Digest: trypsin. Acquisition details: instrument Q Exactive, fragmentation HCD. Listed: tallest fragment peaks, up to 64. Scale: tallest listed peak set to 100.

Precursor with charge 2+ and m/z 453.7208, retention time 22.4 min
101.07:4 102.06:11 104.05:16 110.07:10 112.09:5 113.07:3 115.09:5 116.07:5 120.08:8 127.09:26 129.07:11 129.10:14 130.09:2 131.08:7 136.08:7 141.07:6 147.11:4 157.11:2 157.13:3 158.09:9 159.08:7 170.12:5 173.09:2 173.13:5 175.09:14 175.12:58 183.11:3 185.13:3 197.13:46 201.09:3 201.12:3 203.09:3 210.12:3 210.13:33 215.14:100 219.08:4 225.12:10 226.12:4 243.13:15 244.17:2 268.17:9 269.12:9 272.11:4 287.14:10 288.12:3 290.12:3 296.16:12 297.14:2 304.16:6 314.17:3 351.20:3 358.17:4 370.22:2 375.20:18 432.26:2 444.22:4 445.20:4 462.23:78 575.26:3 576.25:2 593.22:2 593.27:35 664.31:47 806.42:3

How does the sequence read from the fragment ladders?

The neutral mass of the precursor (m/z 453.7208, 2+) is 905.427 Da.

y-ion ladder, read starting at the C-terminus, from H2O plus a proton (19.018):
y1 175.12: +156.10 = R
y2 304.16: +129.04 = E
y3 375.20: +71.04 = A
y4 462.23: +87.03 = S
y5 593.27: +131.04 = M
y6 664.31: +71.04 = A
MH+ exceeds the last y ion by 242.12, corresponding to a gap (could be E + L/I, or K + N, in either order)

From the N-terminus, the b series, with one proton (1.007) as its origin:
b2 243.13: +242.12 = a gap (could be E + L/I, or K + N, in either order)
b3 314.17: +71.04 = A

Together the steps give <242.12>AMSAER, with each open stretch written as its mass.

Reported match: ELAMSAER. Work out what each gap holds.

- EL: calculated 242.127, observed 242.12
Peptide mass: 905.428 Da (calculated).

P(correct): 99%
Assignments:
- a1+, 102.06
- imm. M, 104.05
- imm. R-NH3, 112.09
- internal-SA-CO, 131.08
- internal-SA-H2O, 141.07
- y1-H2O+, 157.11
- internal-LA-CO, 157.13
- y1-NH3+, 158.09
- internal-SA, 159.08
- internal-AE-CO, 173.09
- internal-AM-CO, 175.09
- y1+, 175.12
- internal-LA, 185.13
- internal-AE, 201.09
- internal-AM, 203.09
- a2+, 215.14
- internal-MS, 219.08
- b2-H2O+, 225.12
- b2+, 243.13
- internal-AMS-H2O, 272.11
- y2-NH3+, 287.14
- internal-SAE, 288.12
- internal-AMS, 290.12
- b3-H2O+, 296.16
- y5++, 297.14
- y2+, 304.16
- b3+, 314.17
- y3-NH3+, 358.17
- y3+, 375.20
- y4-H2O+, 444.22
- y4+, 462.23
- y5-H2O+, 575.26
- y5-NH3+, 576.25
- y5+, 593.27
- y6+, 664.31